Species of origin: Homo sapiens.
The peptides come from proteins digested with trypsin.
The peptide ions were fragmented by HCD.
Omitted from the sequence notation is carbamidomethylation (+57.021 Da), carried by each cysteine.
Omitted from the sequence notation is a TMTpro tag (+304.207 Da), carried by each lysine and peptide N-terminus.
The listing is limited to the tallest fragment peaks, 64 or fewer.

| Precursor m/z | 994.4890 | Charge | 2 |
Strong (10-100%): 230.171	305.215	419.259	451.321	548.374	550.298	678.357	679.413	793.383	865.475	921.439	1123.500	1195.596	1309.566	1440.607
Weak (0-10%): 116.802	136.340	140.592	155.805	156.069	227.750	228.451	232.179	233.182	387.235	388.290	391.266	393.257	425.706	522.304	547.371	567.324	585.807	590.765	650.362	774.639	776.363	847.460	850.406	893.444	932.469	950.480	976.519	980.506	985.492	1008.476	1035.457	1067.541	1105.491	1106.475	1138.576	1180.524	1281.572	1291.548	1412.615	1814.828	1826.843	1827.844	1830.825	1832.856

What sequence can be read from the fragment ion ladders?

The precursor sits at m/z 994.4890 with charge 2+, so the neutral mass is 1986.963 Da.

y ladder as read from the C-terminus, with water plus a proton (19.018) as the base:
y1 451.321: +432.303 = K(+304.21)
y2 548.374: +97.053 = P
y3 679.413: +131.039 = M
y 865.475: +186.062 = a gap consistent with W, or A + D, or E + G
y 980.506: +115.031 = D
y 1067.541: +87.035 = S
y 1138.576: +71.035 = A
y 1195.596: +57.020 = G
End of the y ladder to MH+: 792.37 = an open gap

b-ion ladder, read starting at the N-terminus, from a single proton (1.007):
b1 419.259: +418.252 = N with the terminal +304.21
b2 550.298: +131.039 = M
b3 678.357: +128.059 = Q
b4 793.383: +115.026 = D
b5 850.406: +57.023 = G
b6 921.439: +71.033 = A
b7 1008.476: +87.037 = S
b8 1123.500: +115.024 = D
b9 1180.524: +57.024 = G
b10 1309.566: +129.042 = E
b11 1440.607: +131.041 = M
Subtracting water and the last b ion from MH+: 529.35 = a gap consistent with K(+304.21) + P

For the matched peptide, NMQDGASDGEMPK, the calculated mass is 1986.964 Da.

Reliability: almost certain
Annotated peaks: 305.215 cleaved tag, 391.266 a1, 419.259 b1, 451.321 y1, 522.304 a2, 548.374 y2, 550.298 b2, 650.362 a3, 678.357 b3, 679.413 y3, 776.363 b4-17, 793.383 b4, 847.460 y5-18, 850.406 b5, 865.475 y5, 893.444 a6, 921.439 b6, 980.506 y6, 985.492 precursor-18^2+, 1008.476 b7, 1067.541 y7, 1105.491 b8-18, 1106.475 b8-17, 1123.500 b8, 1138.576 y8, 1180.524 b9, 1195.596 y9, 1281.572 a10, 1291.548 b10-18, 1309.566 b10, 1412.615 a11, 1440.607 b11